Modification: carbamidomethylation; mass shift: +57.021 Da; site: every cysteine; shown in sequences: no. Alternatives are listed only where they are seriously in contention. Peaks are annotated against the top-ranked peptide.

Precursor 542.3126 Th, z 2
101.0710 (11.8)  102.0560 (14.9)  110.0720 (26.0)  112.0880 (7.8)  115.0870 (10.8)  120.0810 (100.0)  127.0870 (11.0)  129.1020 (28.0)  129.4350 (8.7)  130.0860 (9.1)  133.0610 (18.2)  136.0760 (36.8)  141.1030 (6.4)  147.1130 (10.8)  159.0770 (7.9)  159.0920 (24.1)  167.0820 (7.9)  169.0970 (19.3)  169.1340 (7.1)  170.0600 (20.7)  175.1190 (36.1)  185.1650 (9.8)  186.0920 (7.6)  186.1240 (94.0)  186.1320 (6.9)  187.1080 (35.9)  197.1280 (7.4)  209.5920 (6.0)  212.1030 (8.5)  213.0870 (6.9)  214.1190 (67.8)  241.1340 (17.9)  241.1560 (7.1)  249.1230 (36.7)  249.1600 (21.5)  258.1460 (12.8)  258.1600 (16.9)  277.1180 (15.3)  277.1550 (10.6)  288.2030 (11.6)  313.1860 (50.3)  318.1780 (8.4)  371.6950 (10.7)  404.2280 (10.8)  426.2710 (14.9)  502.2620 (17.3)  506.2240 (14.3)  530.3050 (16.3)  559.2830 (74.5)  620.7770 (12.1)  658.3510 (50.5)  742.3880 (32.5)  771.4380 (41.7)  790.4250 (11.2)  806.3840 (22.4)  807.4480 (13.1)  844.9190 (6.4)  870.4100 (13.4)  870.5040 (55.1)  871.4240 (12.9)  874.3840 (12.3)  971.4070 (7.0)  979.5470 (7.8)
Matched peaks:
147.1130	y1
318.1780	y4
502.2620	y6
559.2830	y7
658.3510	y8
771.4380	y9
870.5040	y10
214.1190	b2
313.1860	b3
426.2710	b4
129.1020	y1-H2O
130.0860	y1-NH3
187.1080	y2-NH3
186.1240	a2
Likeliest peptide: NVVLVGPSGGGK [firm]
Calculated monoisotopic mass: 1082.6084 Da; Bond coverage: 7 of 11; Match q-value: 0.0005; Observed mass: 1082.611 Da

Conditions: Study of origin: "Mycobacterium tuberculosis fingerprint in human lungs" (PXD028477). The study covers Homo sapiens and Mycobacterium tuberculosis H37Rv. Conditions of this sample: material: exhaled breath condensate; extract: total protein, trypsin digest. Proteolysis was carried out with trypsin. Instrument | Q Exactive HF-X.